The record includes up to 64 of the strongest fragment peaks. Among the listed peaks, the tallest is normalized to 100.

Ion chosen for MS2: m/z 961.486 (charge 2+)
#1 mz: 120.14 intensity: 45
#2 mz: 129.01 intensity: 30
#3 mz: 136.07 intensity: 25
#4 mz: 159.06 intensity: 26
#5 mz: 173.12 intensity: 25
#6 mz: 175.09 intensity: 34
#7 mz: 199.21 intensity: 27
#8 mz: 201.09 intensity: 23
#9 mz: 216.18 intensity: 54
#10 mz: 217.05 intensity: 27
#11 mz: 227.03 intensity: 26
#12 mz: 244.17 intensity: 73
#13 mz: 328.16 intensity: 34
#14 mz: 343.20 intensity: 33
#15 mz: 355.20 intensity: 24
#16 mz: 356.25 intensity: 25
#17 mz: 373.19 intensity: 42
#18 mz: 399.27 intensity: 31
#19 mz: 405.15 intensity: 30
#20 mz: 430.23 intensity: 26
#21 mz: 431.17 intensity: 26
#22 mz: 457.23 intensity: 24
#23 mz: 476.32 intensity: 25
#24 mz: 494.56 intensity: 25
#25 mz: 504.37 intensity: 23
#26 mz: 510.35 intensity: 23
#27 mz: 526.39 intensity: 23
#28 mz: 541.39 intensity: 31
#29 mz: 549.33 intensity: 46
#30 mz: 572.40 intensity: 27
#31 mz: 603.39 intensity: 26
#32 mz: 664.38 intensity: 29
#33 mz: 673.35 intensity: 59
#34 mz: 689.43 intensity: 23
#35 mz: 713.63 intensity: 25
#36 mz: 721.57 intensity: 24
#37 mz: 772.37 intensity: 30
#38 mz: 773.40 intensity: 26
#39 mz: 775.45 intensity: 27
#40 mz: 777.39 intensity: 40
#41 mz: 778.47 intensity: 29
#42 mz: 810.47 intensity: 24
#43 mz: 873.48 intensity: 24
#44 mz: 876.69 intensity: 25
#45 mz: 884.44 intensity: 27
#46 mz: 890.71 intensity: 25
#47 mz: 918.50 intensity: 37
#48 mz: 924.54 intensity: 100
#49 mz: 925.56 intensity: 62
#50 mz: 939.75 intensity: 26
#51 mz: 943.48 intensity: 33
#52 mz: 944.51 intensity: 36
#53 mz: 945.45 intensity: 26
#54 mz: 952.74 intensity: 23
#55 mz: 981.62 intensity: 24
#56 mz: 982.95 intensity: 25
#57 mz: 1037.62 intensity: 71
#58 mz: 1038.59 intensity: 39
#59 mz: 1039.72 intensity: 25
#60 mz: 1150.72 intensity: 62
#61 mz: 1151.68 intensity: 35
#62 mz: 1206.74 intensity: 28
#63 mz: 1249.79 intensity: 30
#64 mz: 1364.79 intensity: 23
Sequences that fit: {"[+57.0215]-DAEGQDVLLFIDNIFR": "likely, 80%", "D[+57.0215]AEGQDVLLFIDNIFR": "unlikely, 10%"}
The doubt is over which residue is modified.
Protein match: ATP synthase subunit beta (A0A913WY50); Taxon: Exaiptasia diaphana
Peak annotations (best match): [(175.09, "y1+ +R"), (549.33, "y4+ +NIF"), (664.38, "y5+ +D"), (777.39, "y6+ +I"), (924.54, "y7+ +F"), (1037.62, "y8+ +L"), (1150.72, "y9+ +L"), (1249.79, "y10+ +V"), (1364.79, "y11+ +D"), (775.45, "y13++ +GQ"), (173.12, "b1+ +[+57.0215]-D"), (244.17, "b2+ +A"), (373.19, "b3+ +E"), (430.23, "b4+ +G"), (673.35, "b6+ +QD"), (772.37, "b7+ +V"), (510.35, "y8-H2O++"), (355.20, "b3-H2O+"), (216.18, "a2+"), (952.74, "prec-H2O++"), (120.14, "imm F"), (925.56, "y7+ iso1"), (1038.59, "y8+ iso1"), (1151.68, "y9+ iso1")]

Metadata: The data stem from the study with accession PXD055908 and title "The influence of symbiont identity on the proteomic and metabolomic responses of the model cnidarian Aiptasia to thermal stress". The sample was prepared from Exaiptasia diaphana. Conditions of this sample: material: host tissue fraction (symbionts removed). Proteins were digested with trypsin. The mass spectrometer used was Orbitrap Fusion Lumos, with HCD as the fragmentation method. Fragment m/z values are accurate only to about 0.5.